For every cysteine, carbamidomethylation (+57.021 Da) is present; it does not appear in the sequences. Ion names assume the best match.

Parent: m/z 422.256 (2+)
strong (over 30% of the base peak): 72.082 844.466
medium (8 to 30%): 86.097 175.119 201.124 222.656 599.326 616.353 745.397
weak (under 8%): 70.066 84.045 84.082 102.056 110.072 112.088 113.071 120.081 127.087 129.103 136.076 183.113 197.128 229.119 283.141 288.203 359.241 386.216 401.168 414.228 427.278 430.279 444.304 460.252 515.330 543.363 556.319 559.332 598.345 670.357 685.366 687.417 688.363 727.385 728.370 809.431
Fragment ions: 175.119 y1 +R, 288.203 y2 +L, 359.241 y3 +A, 430.279 y4 +A, 543.363 y5 +L, 283.141 b2-H2O, 102.056 a1, 84.045 E-H2O immonium, 86.097 L/I immonium, 112.088 R-NH3 immonium
Candidate: EK[Carbamyl]LAALR, probability 0.60; else [Carbamyl]-EKLAALR, probability 0.10
These differ only in where the modification sits.

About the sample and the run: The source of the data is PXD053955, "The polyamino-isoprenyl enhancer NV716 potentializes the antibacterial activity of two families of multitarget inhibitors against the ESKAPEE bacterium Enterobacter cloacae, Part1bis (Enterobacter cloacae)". Sample from Enterobacter cloacae. Sample conditions: strain: ATCC 23355; material: cell lysate; extract: streptavidin enrichment of click-labelled proteins. The sample was digested using trypsin. Data acquired on Q Exactive Plus. Peaks come from MaxQuant's processed lists, in which most multiply charged fragments are given as 1+.